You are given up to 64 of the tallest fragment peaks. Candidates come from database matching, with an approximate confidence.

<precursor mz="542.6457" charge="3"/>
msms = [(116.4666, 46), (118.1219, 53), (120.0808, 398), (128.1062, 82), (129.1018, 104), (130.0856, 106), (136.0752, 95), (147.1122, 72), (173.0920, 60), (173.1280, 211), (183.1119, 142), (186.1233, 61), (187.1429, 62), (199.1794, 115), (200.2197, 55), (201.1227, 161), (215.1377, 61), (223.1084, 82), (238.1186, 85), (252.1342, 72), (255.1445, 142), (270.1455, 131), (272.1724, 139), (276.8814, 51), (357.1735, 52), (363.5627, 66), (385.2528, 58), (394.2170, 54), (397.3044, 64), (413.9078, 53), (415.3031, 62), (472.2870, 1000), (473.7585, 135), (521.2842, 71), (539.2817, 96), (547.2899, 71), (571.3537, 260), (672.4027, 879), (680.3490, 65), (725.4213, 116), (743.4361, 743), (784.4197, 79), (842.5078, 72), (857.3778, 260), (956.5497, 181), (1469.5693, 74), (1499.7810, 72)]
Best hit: KKQSPALINAIDAEK
Certainty: probable, 90%
Modified residues: none | Elemental formula: C71H124N20O23 | Precursor error: +0.3 ppm | Cleavages seen: 4 of 14 | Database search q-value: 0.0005 | From protein: Bacteroides conjugative transposon BmgA/MocA-like protein (Fjoh_4380, A5FBN5) | Location: 159-173 | Species: Flavobacterium johnsoniae | Order not shown by the fragments: P5-E14
Matched peaks: 147.11 y1, 129.10 b2++, 385.25 b3, 472.29 b4, 130.09 y1-NH3

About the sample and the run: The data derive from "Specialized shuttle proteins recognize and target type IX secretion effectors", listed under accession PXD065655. Taxonomy: Flavobacterium johnsoniae. Conditions of this sample: strain: CJ1827 (streptomycin-resistant derivative of ATCC 17061); material: cell lysate; medium: Casitone Yeast Extract (CYE); extract: anti-GFP co-immunoprecipitation after DSSO cross-linking. Protease for the digest: trypsin. The experiment used Q Exactive Plus as its mass spectrometer. Where isotope peaks gave a fragment's charge, it was converted to its singly charged m/z.